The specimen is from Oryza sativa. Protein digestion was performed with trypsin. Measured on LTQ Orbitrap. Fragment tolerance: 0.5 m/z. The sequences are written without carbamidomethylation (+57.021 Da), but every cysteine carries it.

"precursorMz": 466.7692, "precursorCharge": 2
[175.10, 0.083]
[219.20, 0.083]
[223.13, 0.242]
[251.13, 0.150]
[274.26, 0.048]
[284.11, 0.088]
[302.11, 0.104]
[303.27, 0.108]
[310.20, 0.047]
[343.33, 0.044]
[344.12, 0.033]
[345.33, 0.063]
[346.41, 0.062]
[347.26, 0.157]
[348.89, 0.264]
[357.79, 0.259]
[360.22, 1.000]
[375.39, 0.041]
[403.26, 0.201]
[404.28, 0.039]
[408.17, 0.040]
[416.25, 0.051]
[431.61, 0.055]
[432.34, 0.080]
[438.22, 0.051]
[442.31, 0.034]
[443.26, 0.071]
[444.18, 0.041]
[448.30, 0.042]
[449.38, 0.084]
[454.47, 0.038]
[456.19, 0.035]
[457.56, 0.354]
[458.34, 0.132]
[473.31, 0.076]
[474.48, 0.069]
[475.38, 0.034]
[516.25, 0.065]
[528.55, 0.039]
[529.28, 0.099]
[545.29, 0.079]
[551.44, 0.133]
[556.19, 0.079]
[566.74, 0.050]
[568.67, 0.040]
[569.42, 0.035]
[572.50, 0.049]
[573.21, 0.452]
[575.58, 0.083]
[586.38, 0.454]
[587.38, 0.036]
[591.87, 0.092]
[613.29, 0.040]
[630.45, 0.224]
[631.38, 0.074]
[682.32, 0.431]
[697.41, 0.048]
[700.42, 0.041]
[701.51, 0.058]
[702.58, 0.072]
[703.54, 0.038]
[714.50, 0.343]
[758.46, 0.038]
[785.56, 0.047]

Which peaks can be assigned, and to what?
y1 +R at 175.10, y2 +Q at 303.27, y3 +G at 360.22, y4 +I at 473.31, y5 +L at 586.38, y6 +Q at 714.50, y6++ at 357.79, y7 +A at 785.56, b2 +FA at 219.20, b3 +Q at 347.26, b6 +LIG at 630.45, b7 +Q at 758.46, y3-NH3 at 343.33, y5-NH3 at 569.42, b4-H2O at 442.31, b4-NH3 at 443.26, a4 at 432.34, precursor-H2O++ at 457.56, y5 isotope at 587.38, b6 isotope at 631.38

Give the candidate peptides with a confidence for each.
FAQLIGQR
Conf.: 99%

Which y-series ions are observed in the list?
y1, y2, y3, y4, y5, y6 and y7.

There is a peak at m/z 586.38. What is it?
m/z 586.38, ion y5, the last 5 residues (LIGQR), charge 1+.

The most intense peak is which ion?
For m/z 360.22, the assignment is y3: the last 3 residues (GQR), charge 1+.